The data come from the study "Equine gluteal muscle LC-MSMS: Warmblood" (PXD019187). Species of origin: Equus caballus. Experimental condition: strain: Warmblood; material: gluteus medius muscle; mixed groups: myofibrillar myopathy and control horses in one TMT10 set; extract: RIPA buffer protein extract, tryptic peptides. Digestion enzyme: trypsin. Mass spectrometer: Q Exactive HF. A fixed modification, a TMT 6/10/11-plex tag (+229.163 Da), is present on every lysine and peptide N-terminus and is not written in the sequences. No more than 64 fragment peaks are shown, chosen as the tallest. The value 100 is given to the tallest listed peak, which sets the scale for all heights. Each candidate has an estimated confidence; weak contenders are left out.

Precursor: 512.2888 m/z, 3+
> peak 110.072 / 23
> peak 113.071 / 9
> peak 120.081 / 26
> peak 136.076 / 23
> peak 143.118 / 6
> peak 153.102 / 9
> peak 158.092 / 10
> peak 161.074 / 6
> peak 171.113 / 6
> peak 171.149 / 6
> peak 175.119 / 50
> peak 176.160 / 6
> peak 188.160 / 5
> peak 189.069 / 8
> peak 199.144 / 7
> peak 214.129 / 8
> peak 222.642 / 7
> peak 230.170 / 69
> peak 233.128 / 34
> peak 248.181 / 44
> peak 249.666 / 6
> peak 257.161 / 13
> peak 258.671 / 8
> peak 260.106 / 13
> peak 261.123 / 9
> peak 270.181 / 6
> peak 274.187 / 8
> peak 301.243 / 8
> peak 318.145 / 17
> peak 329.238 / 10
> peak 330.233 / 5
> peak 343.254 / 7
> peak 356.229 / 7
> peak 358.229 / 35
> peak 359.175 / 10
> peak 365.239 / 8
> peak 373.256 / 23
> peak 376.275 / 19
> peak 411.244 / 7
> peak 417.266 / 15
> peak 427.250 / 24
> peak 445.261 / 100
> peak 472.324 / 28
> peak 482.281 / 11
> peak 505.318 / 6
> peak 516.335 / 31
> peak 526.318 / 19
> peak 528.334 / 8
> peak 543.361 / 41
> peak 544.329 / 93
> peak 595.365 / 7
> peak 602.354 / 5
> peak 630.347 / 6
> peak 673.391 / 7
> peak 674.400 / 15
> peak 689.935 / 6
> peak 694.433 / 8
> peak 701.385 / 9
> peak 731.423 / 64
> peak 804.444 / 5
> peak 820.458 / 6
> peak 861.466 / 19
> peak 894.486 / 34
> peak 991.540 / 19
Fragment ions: 175.119 y1 | 274.187 y2 | 373.256 y3 | 472.324 y4 | 543.361 y5 | 674.400 y6 | 731.423 y7 | 894.486 y8 | 991.540 y9 | 358.229 b1 | 445.261 b2 | 544.329 b3 | 804.444 b5 | 861.466 b6 | 158.092 y1-NH3 | 257.161 y2-NH3 | 356.229 y3-NH3 | 427.250 b2-H2O | 526.318 b3-H2O | 330.233 a1 | 417.266 a2 | 516.335 a3 | 143.118 AV-CO internal | 161.074 GM-CO internal | 171.113 AV internal | 171.149 VV-CO internal | 189.069 GM internal | 199.144 VV internal | 233.128 PY-CO internal | 260.106 GMA internal | 261.123 PY internal | 270.181 AVV internal | 318.145 PYG internal | 359.175 GMAV internal | 136.076 imm(Y) | 230.170 intact tag
Shortlist:
1) QSVPYGMAVVVR (0.99)
Modified residues: only the fixed ones
Molecular formula: C66[13C]4H116N17[15N]O18S
Theoretical neutral mass: 1533.8540 Da
Mass error: -6.2 ppm
Intensity explained: 75%
Neutral mass: 1533.845 Da
Order taken from the database: none